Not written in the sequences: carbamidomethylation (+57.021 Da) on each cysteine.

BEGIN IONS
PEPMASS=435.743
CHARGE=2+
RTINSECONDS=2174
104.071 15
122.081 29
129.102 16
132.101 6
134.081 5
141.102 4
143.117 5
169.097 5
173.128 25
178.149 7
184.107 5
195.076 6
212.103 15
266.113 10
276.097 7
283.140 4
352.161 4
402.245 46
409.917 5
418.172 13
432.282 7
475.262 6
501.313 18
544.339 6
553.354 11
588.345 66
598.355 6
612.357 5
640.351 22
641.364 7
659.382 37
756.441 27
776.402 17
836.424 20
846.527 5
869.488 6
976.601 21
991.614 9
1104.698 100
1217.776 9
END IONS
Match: NPASVGGRL (0.99)
Modifications: none; Molecular formula: C36H63N13O12; Backbone bonds with an ion: 6 of 8; Taxon: Homo sapiens; Residues the ladder does not order: G6-R8
Ions assigned: 132.10 y1, 184.11 a2, 195.08 b2-NH3, 212.10 b2, 266.11 b3-NH3, 283.14 b3, 352.16 b4-H2O, 402.25 y4, 501.31 y5, 588.35 y6, 659.38 y7, 756.44 y8

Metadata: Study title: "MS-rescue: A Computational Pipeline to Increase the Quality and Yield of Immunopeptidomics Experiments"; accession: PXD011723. Origin (species): Homo sapiens. Protease digestion: not performed. Analysis was carried out on Orbitrap Fusion Lumos.